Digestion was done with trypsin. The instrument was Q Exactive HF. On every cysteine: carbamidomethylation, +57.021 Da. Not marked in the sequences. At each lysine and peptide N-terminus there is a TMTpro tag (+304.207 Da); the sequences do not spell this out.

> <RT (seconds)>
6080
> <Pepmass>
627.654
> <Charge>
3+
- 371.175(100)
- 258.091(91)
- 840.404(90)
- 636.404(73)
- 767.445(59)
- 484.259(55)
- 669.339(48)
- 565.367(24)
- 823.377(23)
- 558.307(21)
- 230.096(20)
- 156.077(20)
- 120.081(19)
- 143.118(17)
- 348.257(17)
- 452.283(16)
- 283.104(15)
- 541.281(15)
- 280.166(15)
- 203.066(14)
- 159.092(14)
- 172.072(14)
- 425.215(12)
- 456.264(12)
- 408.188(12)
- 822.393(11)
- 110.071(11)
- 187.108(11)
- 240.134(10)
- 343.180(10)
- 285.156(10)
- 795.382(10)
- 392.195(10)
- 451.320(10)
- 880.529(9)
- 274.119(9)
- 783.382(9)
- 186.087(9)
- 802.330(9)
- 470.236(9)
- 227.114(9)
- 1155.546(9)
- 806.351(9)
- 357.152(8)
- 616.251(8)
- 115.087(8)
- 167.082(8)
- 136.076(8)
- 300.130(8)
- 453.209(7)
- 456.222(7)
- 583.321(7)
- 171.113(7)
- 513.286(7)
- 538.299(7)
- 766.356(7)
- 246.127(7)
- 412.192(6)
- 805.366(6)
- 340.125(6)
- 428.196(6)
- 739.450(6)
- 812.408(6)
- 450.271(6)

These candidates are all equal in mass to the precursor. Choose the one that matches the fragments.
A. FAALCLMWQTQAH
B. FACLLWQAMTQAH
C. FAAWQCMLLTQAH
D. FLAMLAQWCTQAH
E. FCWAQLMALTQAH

D fits best. Match counts for b and y ions: 4 for A, 4 for B, 5 for C, 10 for D and 5 for E.

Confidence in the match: very strong
Fragment matches: [(156.077, "y1 +H"), (227.114, "y2 +A"), (456.222, "y4 +TQ"), (616.251, "y5 +C"), (802.330, "y6 +W"), (452.283, "b1 +F"), (565.367, "b2 +L"), (636.404, "b3 +A"), (767.445, "b4 +M"), (880.529, "b5 +L"), (739.450, "a4"), (110.071, "immonium H"), (120.081, "immonium F"), (159.092, "immonium W")]